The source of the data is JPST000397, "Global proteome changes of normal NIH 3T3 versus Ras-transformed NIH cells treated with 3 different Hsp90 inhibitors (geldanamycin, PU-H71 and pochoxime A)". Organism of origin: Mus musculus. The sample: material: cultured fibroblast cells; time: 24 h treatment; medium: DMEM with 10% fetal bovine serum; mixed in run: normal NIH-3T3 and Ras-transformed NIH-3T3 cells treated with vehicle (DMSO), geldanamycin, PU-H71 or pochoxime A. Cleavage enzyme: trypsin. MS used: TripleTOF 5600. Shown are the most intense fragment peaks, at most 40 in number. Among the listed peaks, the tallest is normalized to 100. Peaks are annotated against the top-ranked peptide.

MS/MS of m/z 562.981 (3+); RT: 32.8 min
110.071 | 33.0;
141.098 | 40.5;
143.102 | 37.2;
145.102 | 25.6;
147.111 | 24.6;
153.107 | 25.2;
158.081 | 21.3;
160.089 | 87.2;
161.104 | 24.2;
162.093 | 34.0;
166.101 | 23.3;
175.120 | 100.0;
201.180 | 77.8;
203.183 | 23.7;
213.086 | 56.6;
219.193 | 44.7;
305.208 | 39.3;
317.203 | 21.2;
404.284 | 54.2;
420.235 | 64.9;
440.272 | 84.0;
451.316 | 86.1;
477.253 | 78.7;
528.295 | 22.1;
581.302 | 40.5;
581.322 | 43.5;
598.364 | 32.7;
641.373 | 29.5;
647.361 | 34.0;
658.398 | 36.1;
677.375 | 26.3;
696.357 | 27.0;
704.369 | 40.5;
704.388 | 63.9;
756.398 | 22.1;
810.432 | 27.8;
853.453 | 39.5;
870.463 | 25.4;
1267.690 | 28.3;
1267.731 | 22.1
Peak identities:
y1: 175.120
b1: 420.235
b2: 477.253
y4-NH3: 528.295
y5-NH3: 641.373
b4: 647.361
y5: 658.398
b5: 704.388
y6-NH3: 756.398
y7-NH3: 853.453
y7: 870.463
y12: 1267.731
Rank 1: (itraq8)-DGLGGLPDIVRDR
Assignment confidence: 0.99
Not ruled out: none in contention
Chemical formula: C65[13C]7H123N22[15N]O23
Monoisotopic mass: 1685.9367 Da
Intensity explained: 32%
Backbone bonds with an ion: 7 of 12
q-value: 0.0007
Protein: Ubiquitin carboxyl-terminal hydrolase 5 (Usp5, P56399)
Species: Mus musculus
Measured neutral mass: 1685.921 Da
Residues the ladder does not order: L3-G4, P7-D8, I9-D12